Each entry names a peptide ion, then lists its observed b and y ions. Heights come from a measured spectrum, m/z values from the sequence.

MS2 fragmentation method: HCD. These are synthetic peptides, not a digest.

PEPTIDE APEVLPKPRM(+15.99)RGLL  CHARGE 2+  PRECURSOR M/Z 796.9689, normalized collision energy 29
298.140	34	b3
397.208	46	b4
458.309	12	y4
510.292	40	b5
542.326	37	y9^2+
646.369	39	b11^2+
648.403	100	y11^2+
712.924	26	y12^2+
731.422	19	b13^2+
735.440	15	b7
858.498	14	y7
1083.646	36	y9

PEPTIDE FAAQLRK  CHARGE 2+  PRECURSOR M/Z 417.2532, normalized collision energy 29
147.113	34	y1
219.113	39	b2
290.150	2	b3
303.214	3	y2
308.200	26	y5^2+
343.719	26	y6^2+
416.298	12	y3
544.357	22	y4
615.394	100	y5
686.431	46	y6

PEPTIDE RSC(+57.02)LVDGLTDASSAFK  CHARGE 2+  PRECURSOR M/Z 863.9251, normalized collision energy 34
147.113	64	y1
294.181	79	y2
365.218	24	y3
451.232	22	b8^2+
452.250	14	y4
501.755	15	b9^2+
539.282	13	y5
559.269	24	b10^2+
610.320	23	y6
616.324	27	b5
731.350	100	b6
788.372	47	b7
901.456	39	b8
996.500	18	y10
1002.504	18	b9
1117.531	81	b10
1188.568	18	b11
1275.600	12	b12
1362.632	14	b13
1433.669	22	b14

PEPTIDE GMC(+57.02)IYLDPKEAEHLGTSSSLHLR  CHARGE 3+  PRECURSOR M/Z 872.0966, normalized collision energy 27
175.119	9	y1
349.100	42	b3
462.184	9	b4
604.331	6	y11^2+
738.331	9	b6
772.847	14	b13^2+
829.389	7	b14^2+
881.466	100	y16^2+
938.979	24	y17^2+
957.511	42	y9
995.521	27	y18^2+
1070.595	17	y10
1077.053	51	y19^2+
1133.595	23	y20^2+
1207.654	9	y11
1213.610	16	y21^2+

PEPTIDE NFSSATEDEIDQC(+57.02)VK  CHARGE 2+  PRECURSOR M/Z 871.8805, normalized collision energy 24
147.113	16	y1
246.181	7	y2
262.119	98	b2
349.151	23	b3
406.212	22	y3
436.183	3	b4
507.220	12	b5
534.270	21	y4
608.267	9	b6
618.774	5	y10^2+
649.297	48	y5
654.293	2	y11^2+
697.809	4	y12^2+
737.310	7	b7
741.325	15	y13^2+
762.381	23	y6
814.859	10	y14^2+
852.337	3	b8
891.424	22	y7
981.380	7	b9
1006.451	58	y8
1094.464	6	b10
1135.494	55	y9
1209.491	3	b11
1236.541	100	y10
1307.578	46	y11
1337.549	3	b12
1394.610	62	y12
1481.642	83	y13
1497.580	3	b13
1596.648	3	b14

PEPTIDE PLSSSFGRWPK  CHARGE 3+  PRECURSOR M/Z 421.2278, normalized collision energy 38
147.113	45	y1
211.144	40	b2
244.166	81	y2
298.176	14	b3
395.722	21	y6^2+
416.719	4	b8^2+
430.245	22	y3
439.238	31	y7^2+
482.754	27	y8^2+
526.270	22	y9^2+
582.812	6	y10^2+
586.346	6	y4
643.367	100	y5
790.436	72	y6
877.468	76	y7
964.500	43	y8
1051.532	49	y9

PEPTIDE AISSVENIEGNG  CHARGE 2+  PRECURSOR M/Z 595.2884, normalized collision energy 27
185.128	100	b2
190.082	34	y2
247.104	52	y3
272.160	35	b3
376.146	38	y4
587.304	56	b6
603.273	28	y6
701.346	68	b7
732.316	31	y7
814.430	77	b8
943.473	39	b9
1000.495	46	b10

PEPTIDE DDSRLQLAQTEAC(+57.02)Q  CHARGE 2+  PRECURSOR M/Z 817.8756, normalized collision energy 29
147.076	55	y1
307.107	100	y2
378.144	25	y3
450.233	4	b8^2+
474.194	7	b4
507.187	5	y4
514.262	5	b9^2+
564.786	8	b10^2+
587.278	6	b5
608.234	16	y5
629.307	7	b11^2+
664.826	4	b12^2+
715.337	32	b6
736.293	8	y6
744.841	2	b13^2+
807.330	9	y7
828.421	39	b7
899.458	46	b8
1027.517	49	b9
1128.564	14	b10
1257.607	37	b11
1328.644	35	b12
1488.675	7	b13

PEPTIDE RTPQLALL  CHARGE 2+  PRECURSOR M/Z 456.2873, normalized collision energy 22
132.102	16	y1
242.137	2	b4^2+
245.186	27	y2
258.156	1	b2
298.679	20	b5^2+
316.223	1	y3
334.198	56	b6^2+
390.740	12	b7^2+
429.307	1	y4
483.267	8	b4
596.352	22	b5
654.419	1	y6
667.389	100	b6
780.473	38	b7

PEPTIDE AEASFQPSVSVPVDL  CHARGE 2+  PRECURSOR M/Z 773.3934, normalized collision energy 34
132.102	17	y1
201.087	25	b2
247.129	29	y2
272.124	17	b3
346.197	6	y3
359.156	10	b4
443.250	100	y4
506.225	9	b5
542.318	5	y5
634.283	19	b6
728.419	3	y7
912.504	4	y9
1004.468	3	b10
1103.537	2	b11

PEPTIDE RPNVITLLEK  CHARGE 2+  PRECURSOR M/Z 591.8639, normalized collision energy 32
147.113	100	y1
254.161	3	b2
276.155	73	y2
290.682	4	b5^2+
341.206	23	b6^2+
368.204	2	b3
389.239	43	y3
397.748	12	b7^2+
454.290	8	b8^2+
467.272	8	b4
502.324	8	y4
513.813	3	y9^2+
518.811	3	b9^2+
580.357	17	b5
603.371	9	y5
681.404	39	b6
716.455	2	y6
794.488	84	b7
815.524	1	y7
907.572	71	b8
929.567	1	y8
1026.619	6	y9
1036.615	62	b9

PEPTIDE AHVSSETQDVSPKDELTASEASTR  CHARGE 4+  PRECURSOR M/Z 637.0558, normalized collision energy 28
175.119	6	y1
209.103	25	b2
276.167	7	y2
282.143	1	y5^2+
308.172	15	b3
325.659	17	y6^2+
356.667	4	b7^2+
361.177	4	y7^2+
363.199	35	y3
395.204	5	b4
411.701	9	y8^2+
420.696	2	b8^2+
434.236	90	y4
478.209	19	b9^2+
482.236	3	b5
527.744	7	b10^2+
537.581	2	b15^3+
563.278	52	y5
571.260	8	b11^2+
608.958	10	b17^3+
611.278	18	b6
619.786	4	b12^2+
650.310	100	y6
654.326	3	y12^2+
661.648	2	b19^3+
702.852	9	y13^2+
712.326	10	b7
721.348	42	y7
741.347	7	b14^2+
746.368	14	y14^2+
795.902	4	y15^2+
805.868	38	b15^2+
822.395	18	y8
840.385	7	b8
853.416	17	y16^2+
862.410	25	b16^2+
912.934	8	b17^2+
917.445	3	y17^2+
948.453	6	b18^2+
955.412	18	b9
1054.480	19	b10
1056.490	3	b20^2+
1141.512	16	b11